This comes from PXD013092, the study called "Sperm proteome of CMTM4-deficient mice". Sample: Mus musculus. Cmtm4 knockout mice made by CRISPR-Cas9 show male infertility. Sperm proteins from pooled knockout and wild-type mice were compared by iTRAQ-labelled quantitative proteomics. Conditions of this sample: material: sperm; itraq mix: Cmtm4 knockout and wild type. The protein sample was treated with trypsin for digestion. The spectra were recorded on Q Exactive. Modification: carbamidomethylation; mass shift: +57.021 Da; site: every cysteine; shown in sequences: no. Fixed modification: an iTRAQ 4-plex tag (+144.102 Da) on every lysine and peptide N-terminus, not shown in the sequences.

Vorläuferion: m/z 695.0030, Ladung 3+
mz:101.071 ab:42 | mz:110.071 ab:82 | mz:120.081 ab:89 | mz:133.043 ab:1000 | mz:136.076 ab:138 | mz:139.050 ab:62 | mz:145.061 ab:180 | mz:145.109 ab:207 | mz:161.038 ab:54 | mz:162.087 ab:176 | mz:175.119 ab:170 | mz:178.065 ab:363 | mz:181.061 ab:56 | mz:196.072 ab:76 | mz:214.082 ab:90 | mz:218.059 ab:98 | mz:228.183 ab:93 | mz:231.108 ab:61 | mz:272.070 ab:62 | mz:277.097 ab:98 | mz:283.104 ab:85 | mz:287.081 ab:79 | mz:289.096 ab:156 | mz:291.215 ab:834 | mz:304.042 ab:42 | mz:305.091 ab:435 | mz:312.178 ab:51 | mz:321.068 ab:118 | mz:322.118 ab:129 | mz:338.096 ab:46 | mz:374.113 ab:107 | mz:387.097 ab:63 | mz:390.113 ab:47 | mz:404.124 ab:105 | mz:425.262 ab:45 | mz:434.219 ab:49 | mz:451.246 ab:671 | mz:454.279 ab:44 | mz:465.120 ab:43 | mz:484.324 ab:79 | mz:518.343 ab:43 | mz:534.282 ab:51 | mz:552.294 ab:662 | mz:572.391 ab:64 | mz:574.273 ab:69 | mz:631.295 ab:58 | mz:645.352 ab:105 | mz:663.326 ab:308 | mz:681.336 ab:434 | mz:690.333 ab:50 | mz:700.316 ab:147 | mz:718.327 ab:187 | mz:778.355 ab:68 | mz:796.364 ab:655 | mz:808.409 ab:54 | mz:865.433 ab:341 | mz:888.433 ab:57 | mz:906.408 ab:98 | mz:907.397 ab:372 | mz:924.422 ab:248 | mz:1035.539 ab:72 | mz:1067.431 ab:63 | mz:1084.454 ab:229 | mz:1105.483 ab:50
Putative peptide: WGGEGSLGCGIGYGYLHR [90%]
Modified residues: only the fixed ones; Precursor mass error: +0.4 ppm; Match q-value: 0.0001; Precursor neutral mass: 2081.987 Da; Peptide ends: one end was not made by the enzyme
Assigned peaks:
  110.071 Imm-H
  133.043 Imm-C(cam)
  136.076 Imm-Y
  145.109 tag ion
  175.119 y1
  312.178 y2
  425.262 y3
  574.273 b4
  631.295 b5
  645.352 y5
  690.333 a6
  700.316 b6-H2O
  718.327 b6
  808.409 y6
  865.433 y7
  888.433 b8
  1035.539 y9
  1105.483 b10